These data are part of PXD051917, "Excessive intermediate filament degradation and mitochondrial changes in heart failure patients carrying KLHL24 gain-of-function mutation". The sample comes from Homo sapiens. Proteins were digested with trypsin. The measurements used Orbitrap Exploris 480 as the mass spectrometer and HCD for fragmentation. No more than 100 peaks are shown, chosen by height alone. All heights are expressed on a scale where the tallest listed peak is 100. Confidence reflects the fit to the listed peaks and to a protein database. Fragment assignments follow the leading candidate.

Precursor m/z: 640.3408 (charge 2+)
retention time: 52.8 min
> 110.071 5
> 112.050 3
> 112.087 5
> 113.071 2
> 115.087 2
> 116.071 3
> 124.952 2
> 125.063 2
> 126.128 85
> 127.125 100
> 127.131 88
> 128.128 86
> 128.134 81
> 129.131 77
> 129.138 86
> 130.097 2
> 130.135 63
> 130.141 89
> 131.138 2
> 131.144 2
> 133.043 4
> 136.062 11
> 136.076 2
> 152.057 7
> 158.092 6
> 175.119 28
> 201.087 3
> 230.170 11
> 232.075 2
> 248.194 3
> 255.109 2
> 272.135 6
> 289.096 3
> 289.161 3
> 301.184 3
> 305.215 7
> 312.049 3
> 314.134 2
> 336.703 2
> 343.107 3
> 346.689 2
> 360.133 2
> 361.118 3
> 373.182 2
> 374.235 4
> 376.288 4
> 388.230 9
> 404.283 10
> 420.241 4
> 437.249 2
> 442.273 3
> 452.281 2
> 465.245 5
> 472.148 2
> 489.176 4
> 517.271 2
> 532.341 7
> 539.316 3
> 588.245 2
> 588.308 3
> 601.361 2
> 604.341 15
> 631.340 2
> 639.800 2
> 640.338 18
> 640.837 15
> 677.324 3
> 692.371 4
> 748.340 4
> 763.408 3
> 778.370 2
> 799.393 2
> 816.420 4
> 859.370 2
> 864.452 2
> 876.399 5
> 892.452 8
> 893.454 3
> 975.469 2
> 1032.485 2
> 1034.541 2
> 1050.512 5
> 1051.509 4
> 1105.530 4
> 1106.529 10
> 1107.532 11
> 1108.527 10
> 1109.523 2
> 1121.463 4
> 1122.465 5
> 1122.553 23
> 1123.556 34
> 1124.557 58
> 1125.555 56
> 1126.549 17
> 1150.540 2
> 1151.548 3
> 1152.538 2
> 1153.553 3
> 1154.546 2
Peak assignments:
- 112.087: R-NH3 immonium
- 126.128: reporter
- 127.125: reporter
- 127.131: reporter
- 128.128: reporter
- 128.134: reporter
- 129.131: reporter
- 129.138: reporter
- 130.135: reporter
- 130.141: reporter
- 131.138: reporter
- 131.144: reporter
- 133.043: C(cam) immonium
- 158.092: y(1)-NH3+
- 175.119: y(1)+
- 272.135: y(2)-NH3+
- 289.161: y(2)+
- 305.215: cleaved tag
- 343.107: internal C(cam)AE-H2O
- 360.133: internal QC(cam)A
- 361.118: internal C(cam)AE
- 376.288: a(1)+
- 388.230: y(3)+
- 404.283: b(1)+
- 489.176: internal QC(cam)AE
- 517.271: y(4)+
- 532.341: b(2)+
- 588.308: y(5)+
- 631.340: precursor-H2O++
- 640.338: precursor++
- 640.837: precursor++ M+1
- 692.371: b(3)+
- 748.340: y(6)+
- 763.408: b(4)+
- 859.370: y(7)-NH3+
- 864.452: a(5)+
- 876.399: y(7)+
- 892.452: b(5)+
- 893.454: b(5)+ M+1
Best match: (tmtpro)-VQC(cam)AEVNR
Certainty: very high, 99%
PTMs: a TMTpro tag on the N-terminus and carbamidomethylation on C3
Elemental formula: C46[13C]7H91N15[15N]2O17S
Matched intensity: 70%
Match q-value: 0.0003
From protein: Golgin subfamily A member 3 (GOLGA3, Q08378)
Measured neutral mass: 1278.667 Da